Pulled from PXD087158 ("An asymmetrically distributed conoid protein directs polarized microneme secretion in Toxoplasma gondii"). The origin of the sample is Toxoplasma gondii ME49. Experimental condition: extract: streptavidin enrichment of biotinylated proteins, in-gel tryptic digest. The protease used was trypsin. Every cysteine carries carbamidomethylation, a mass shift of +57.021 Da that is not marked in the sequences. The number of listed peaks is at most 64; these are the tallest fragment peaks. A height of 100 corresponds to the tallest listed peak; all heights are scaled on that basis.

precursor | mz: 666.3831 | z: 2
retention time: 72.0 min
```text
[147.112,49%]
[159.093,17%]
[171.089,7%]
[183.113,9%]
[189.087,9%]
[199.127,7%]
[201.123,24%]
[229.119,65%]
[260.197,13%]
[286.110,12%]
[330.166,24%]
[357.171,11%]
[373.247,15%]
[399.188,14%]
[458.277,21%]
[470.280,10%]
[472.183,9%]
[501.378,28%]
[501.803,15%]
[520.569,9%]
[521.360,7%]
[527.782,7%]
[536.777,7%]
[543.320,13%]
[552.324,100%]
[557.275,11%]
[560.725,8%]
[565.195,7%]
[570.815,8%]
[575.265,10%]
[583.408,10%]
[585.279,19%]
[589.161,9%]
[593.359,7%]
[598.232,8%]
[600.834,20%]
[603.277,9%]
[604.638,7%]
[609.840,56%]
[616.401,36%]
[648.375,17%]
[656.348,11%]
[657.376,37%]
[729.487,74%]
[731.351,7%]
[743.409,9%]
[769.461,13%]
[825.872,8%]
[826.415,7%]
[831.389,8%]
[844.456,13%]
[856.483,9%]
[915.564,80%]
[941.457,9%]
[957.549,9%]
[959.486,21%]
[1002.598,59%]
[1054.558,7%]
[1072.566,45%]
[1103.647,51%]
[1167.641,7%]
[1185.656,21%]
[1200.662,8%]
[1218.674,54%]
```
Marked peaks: [(147.112, "y1+"), (260.197, "y2+"), (501.378, "y4+"), (616.401, "y5+"), (729.487, "y6+"), (915.564, "y7+"), (1002.598, "y8+"), (501.803, "y8++"), (1103.647, "y9+"), (552.324, "y9++"), (1218.674, "y10+"), (609.840, "y10++"), (229.119, "b2+"), (330.166, "b3+"), (603.277, "b5+"), (831.389, "b7+"), (959.486, "b8+"), (1072.566, "b9+"), (1185.656, "b10+"), (543.320, "y9-H2O++"), (1200.662, "y10-H2O+"), (600.834, "y10-H2O++"), (399.188, "b4-H2O+"), (1054.558, "b9-H2O+"), (527.782, "b9-H2O++"), (1167.641, "b10-H2O+"), (201.123, "a2+"), (657.376, "precursor-H2O++"), (189.087, "internal-TS"), (159.093, "imm W")]
Proposed peptide: IDTSWLDKLIK (99%)
PTMs: none
Elemental formula: C62H102N14O18
Error: +1.5 ppm
Matched intensity: 74%
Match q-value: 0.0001